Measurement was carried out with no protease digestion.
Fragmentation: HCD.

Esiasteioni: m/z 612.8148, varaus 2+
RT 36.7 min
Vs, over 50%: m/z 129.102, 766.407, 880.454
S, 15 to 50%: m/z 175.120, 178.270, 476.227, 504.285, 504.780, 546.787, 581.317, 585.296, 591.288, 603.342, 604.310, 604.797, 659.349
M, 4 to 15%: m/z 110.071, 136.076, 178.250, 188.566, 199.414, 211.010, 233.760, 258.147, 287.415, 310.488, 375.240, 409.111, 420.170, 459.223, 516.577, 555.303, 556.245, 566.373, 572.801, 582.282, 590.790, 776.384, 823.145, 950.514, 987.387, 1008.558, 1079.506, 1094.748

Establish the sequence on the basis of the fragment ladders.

A neutral mass of 1223.615 Da follows from the precursor at m/z 612.8148 with charge 2+.

The y ions, taken from the C-terminus, build up from water plus a proton (19.018):
y1 175.120: +156.102 = R
y3 375.240: +200.120 = a gap that fits L/I + S, or T + V (order open)
y4 504.285: +129.045 = E
y5 603.342: +99.057 = V
y6 766.407: +163.065 = Y
y7 880.454: +114.047 = N
y8 1008.558: +128.104 = K
MH+ minus the last y ion: 216.06 = a gap that fits D + T, or E + S (order open)

Together the steps give [216.06]KNYVE[200.120]R, with each open stretch written as its mass.

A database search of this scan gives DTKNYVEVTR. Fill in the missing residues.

- DT: calculated 216.075, observed 216.06
- VT: calculated 200.116, observed 200.120
The whole peptide comes to 1223.615 Da, against 1223.615 measured.

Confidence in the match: 0.99
Peak annotations: immonium Y at 136.076, y1 at 175.120, y3 at 375.240, b4 at 459.223, y4 at 504.285, y8++ at 504.780, y9-NH3++ at 546.787, y9++ at 555.303, y5 at 603.342, prec-NH3++ at 604.310, y6 at 766.407, y7 at 880.454, y8 at 1008.558